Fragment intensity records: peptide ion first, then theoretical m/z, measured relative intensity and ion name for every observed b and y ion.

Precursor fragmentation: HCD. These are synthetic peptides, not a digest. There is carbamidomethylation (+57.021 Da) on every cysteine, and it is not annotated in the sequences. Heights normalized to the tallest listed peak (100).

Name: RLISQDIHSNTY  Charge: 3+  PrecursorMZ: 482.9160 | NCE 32
182.081 (71)[y(1)]  270.192 (18)[b(2)]  283.129 (8)[y(2)]  357.201 (3)[b(6)^2]
383.277 (31)[b(3)]  470.309 (13)[b(4)]  482.272 (44)[b(8)^2]  525.788 (28)[b(9)^2]
582.810 (33)[b(10)^2]  598.367 (6)[b(5)]  621.263 (2)[y(5)]  633.333 (10)[b(11)^2]
713.394 (100)[b(6)]  826.478 (58)[b(7)]  963.537 (7)[b(8)]

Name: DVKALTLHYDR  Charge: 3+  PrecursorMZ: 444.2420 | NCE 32
175.119 (47)[y(1)]  215.103 (8)[b(2)]  290.146 (13)[y(2)]  295.638 (64)[y(4)^2]
352.180 (11)[y(5)^2]  402.704 (29)[y(6)^2]  414.235 (7)[b(4)]  453.209 (93)[y(3)]
459.246 (30)[y(7)^2]  494.764 (66)[y(8)^2]  558.812 (57)[y(9)^2]  590.268 (100)[y(4)]
628.366 (9)[b(6)]  703.352 (40)[y(5)]  741.451 (2)[b(7)]  804.400 (59)[y(6)]
917.484 (26)[y(7)]  988.521 (29)[y(8)]

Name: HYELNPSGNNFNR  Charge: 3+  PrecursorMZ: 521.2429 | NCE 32
175.119 (10)[y(1)]  272.132 (4)[b(4)^2]  289.162 (8)[y(2)]  301.130 (41)[b(2)]
329.153 (2)[b(5)^2]  377.680 (1)[b(6)^2]  430.172 (35)[b(3)]  436.230 (15)[y(3)]
453.215 (30)[y(8)^2]  543.256 (40)[b(4)]  550.273 (16)[y(4)]  657.299 (96)[b(5)]
664.316 (18)[y(5)]  721.338 (100)[y(6)]  808.370 (49)[y(7)]  905.422 (22)[y(8)]